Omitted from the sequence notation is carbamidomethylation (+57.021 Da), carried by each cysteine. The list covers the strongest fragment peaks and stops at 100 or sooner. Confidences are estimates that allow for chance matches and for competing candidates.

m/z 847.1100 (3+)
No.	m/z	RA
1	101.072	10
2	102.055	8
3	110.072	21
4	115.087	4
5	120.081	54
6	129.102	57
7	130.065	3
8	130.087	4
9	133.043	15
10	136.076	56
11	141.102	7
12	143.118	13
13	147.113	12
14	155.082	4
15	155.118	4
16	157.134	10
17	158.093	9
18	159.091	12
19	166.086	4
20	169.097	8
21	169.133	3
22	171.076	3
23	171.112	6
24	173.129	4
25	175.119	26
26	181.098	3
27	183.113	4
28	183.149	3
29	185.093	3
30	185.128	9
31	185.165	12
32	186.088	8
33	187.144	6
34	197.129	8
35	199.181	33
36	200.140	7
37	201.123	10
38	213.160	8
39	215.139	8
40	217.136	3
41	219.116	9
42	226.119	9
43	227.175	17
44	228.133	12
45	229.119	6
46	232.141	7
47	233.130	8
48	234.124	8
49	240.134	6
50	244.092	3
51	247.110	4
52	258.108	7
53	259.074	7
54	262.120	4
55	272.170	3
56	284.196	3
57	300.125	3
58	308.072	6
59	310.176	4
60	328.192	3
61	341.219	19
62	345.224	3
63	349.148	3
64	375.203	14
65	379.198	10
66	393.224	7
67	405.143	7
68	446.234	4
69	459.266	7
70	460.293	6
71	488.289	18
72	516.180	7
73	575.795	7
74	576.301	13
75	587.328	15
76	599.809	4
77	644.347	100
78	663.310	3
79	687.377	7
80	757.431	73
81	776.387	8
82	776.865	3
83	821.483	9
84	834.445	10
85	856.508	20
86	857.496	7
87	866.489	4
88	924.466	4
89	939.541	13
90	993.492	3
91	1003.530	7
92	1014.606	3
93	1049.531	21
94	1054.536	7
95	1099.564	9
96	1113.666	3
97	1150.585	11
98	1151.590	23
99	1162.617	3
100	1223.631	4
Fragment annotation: 120.08 immonium F, 133.04 immonium C(cam), 158.09 y1-NH3+, 175.12 y1+, 186.09 int(GGA), 199.18 a2+, 227.18 b2+, 228.13 int(IGG), 232.14 y2+, 341.22 b3+, 345.22 y3+, 375.20 int(INF), 459.27 y4+, 460.29 a4+, 488.29 b4+, 587.33 y6+, 644.35 y7+, 757.43 y8+, 856.51 y9+, 939.54 y10-CH4SO+, 1003.53 y10+, 1099.56 y11-CH4SO+
Best hit: IINFIKFDTGNLCM[+15.9949]VIGGANLGR
Assignment confidence: almost certain
Formula: C112H183N31O32S2 | Mass error: -0.2 ppm | Explained intensity: 44% | Bond coverage: 12 of 22

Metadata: Material from Homo sapiens was analysed. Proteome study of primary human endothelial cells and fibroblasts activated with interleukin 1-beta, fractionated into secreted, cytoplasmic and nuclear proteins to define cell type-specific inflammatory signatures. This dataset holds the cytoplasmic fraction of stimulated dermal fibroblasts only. The sample: material: primary fibroblasts; treatment: interleukin 1-beta; extract: cytoplasmic fraction; method: Q Exactive, data-dependent, label-free. The proteins had been digested by trypsin. The data were collected using HCD fragmentation.